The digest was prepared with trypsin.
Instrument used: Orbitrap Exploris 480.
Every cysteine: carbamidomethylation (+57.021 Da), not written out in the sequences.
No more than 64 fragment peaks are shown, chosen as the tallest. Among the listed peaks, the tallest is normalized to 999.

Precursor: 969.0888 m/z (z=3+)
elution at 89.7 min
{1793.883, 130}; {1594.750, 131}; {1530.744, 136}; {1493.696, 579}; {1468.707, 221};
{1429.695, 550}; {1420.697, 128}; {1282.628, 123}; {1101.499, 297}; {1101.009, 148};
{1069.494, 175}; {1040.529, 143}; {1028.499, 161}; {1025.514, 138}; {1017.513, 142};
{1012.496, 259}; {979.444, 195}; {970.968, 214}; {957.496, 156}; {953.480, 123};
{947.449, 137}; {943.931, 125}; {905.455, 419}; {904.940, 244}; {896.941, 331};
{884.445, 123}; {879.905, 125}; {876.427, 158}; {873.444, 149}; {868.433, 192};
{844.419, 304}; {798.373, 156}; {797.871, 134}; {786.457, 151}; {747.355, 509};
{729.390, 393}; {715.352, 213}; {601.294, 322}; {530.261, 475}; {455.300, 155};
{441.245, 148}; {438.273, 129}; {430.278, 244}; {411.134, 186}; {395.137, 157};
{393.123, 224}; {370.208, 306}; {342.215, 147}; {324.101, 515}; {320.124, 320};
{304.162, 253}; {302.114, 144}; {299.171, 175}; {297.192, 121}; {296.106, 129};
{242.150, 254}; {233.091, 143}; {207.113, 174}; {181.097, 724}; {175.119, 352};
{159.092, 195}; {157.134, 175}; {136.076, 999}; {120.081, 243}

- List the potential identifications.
    YCSFFGWAEYTPYEM[Oxidation]IDKAPEER, 99%

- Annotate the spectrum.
  136.076 = immonium Y, 1493.696 = y12, 1429.695 = y12-CH4SO, 324.101 = b2, 747.355 = y12++, 530.261 = y4, 729.390 = y6, 175.119 = y1, 601.294 = y5, 844.419 = y7, 304.162 = y2, 120.081 = immonium F, 393.123 = b3-H2O, 715.352 = y12-CH4SO++, 159.092 = immonium W, 979.444 = y16++, 411.134 = b3, 395.137 = CSF internal, 957.496 = y8, 798.373 = y13++ isotope, 1101.009 = y18++, 947.449 = y16-CH4SO++, 1530.744 = y13-CH4SO, 797.871 = y13++, 1594.750 = y13, 296.106 = a2, 943.931 = y15++, 297.192 = KAP internal
Further peaks fit a co-eluting peptide: AIGAGLAM[Oxidation]GIGAIGPGIGEGNVGAHAMDAIAR, 3+, precursor 968.83. Ions: 242.150 = b3, 370.208 = b5, 430.278 = y4, 884.445 = y8, 1012.496 = y10, 1282.628 = y13, 1468.707 = y15